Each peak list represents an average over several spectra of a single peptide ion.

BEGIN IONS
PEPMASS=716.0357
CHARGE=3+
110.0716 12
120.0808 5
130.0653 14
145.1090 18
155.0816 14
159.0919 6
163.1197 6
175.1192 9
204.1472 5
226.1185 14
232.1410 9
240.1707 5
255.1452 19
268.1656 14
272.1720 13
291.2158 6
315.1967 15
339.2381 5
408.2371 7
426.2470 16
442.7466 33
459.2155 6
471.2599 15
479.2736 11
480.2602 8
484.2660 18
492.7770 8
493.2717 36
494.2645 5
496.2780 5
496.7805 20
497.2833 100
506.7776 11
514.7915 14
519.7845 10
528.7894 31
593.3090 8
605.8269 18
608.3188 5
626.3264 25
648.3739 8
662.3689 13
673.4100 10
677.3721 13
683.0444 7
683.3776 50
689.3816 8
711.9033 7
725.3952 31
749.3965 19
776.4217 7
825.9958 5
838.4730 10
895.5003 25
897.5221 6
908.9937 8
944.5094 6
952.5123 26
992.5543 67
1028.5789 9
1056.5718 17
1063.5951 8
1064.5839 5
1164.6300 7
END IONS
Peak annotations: intact tag = 145.1090, int. PG = 155.0816, imm W = 159.0919, y1 = 175.1192, a1 = 204.1472, int. PQ = 226.1185, b1 = 232.1410, y2-NH3 = 255.1452, int. PGL = 268.1656, y2 = 272.1720, b4++ = 315.1967, b5++ = 408.2371, b6-H3PO4++ = 442.7466, y4-H2O = 479.2736, y4-NH3 = 480.2602, b7-H3PO4++ = 493.2717, int. PGLVE = 496.2780, y9++ = 496.7805, y4 = 497.2833, b8-H3PO4++ = 528.7894, b10-H3PO4++ = 605.8269, y5-H2O = 608.3188, y5 = 626.3264, b11-H3PO4++ = 662.3689, precursor-H3PO4+++ = 683.3776, b12-H3PO4++ = 711.9033, y6 = 725.3952, b13-H3PO4++ = 776.4217, y7 = 838.4730, y8 = 895.5003, y16-H3PO4++ = 908.9937, y9 = 992.5543, b8-H3PO4 = 1056.5718, y10 = 1063.5951, y10 13C = 1064.5839, y11 = 1164.6300
ID: [iTRAQ4plex]-SIQRWS[Phospho]TAPGLVEPQPR - 98%
Mods: an iTRAQ 4-plex tag on the N-terminus and phosphorylation on S6
Matched intensity: 71%
Cleavages seen: 13 of 16
From protein: High affinity cAMP-specific and IBMX-insensitive 3',5'-cyclic phosphodiesterase 8A (Pde8a, O88502)
Position in protein: 36-52
Taxon: Mus musculus
Order not fixed by the main ion series: I2-R4, P14-Q15

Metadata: The sample derives from Mus musculus. Precursor fragmentation: HCD.